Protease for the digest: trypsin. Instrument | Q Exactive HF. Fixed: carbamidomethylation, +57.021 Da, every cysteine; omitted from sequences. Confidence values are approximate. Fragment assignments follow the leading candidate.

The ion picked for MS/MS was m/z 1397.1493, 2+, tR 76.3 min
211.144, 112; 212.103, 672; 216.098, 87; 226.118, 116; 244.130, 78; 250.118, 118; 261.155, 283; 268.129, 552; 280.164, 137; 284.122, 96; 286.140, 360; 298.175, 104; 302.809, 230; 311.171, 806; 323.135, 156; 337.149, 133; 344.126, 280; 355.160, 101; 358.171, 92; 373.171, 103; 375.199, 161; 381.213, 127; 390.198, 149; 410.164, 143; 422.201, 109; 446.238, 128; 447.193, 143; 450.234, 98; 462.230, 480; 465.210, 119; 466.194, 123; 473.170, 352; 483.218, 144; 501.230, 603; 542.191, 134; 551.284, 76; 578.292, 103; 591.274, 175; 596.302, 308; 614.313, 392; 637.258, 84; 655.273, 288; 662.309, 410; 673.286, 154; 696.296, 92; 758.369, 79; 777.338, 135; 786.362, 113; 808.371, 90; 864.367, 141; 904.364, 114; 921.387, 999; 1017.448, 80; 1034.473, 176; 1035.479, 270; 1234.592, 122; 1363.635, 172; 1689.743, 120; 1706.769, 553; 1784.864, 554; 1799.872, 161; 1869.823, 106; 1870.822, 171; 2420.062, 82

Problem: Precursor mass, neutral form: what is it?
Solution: 2792.284 Da. Working: subtract the proton mass 1.00728 from the m/z, then multiply by 2.

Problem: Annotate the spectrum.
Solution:
  261.16 y2 +NK
  375.20 y3 +N
  462.23 y4 +S
  591.27 y5 +E
  662.31 y6 +A
  777.34 y7 +D
  864.37 y8 +S
  921.39 y9 +G
  1034.47 y10 +I
  1234.59 y12 +SL
  1363.64 y13 +E
  1706.77 y16 +PMD
  1869.82 y17 +Y
  211.14 b2 +LP
  298.18 b3 +S
  614.31 b6 +TSQ
  244.13 y2-NH3
  358.17 y3-NH3
  904.36 y9-NH3
  1017.45 y10-NH3
  1689.74 y16-NH3
  280.16 b3-H2O
  381.21 b4-H2O
  596.30 b6-H2O
  212.10 PN internal
  216.10 SQ internal
  226.12 QP internal
  268.13 PST-H2O internal
  286.14 PST internal
  311.17 PNV internal
  344.13 PMD internal
  373.17 PSTS internal
  473.17 PMDE internal
  501.23 PSTSQ internal
  673.29 PMDESL internal
  1870.82 y17 isotope

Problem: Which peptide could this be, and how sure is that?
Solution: LPSTSQPNVYPMDESLIGSDAESNNK [99%]

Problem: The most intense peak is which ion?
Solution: That peak, m/z 921.387, is y9: the last 9 residues (GSDAESNNK), charge 1+.